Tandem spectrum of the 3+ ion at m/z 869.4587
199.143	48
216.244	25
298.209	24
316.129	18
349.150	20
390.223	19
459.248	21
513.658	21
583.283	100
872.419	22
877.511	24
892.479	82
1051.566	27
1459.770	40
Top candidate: NSFGVWEITLPAKDGVPVIPHDSK [0.60]; or anything else [0.40]
Marked peaks:
199.143	48 (n/a)
216.244	25 (n/a)
298.209	24 (n/a)
316.129	18 (internal WE)
349.150	20 (b3)
390.223	19 (n/a)
459.248	21 (n/a)
513.658	21 (n/a)
583.283	100 (y5)
872.419	22 (n/a)
877.511	24 (n/a)
892.479	82 (y8)
1051.566	27 (y19^2)
1459.770	40 (y14)

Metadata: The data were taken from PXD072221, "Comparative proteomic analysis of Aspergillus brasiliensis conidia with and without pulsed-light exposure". Biological source: Aspergillus brasiliensis CBS 101740. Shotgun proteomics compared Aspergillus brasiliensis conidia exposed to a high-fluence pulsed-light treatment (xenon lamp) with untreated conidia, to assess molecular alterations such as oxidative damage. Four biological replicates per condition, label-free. Experimental condition: strain: CBS 101740; material: conidia; treatment: untreated control; dose: 0 J/cm2. For digestion, trypsin was used. These spectra were measured on Q Exactive HF.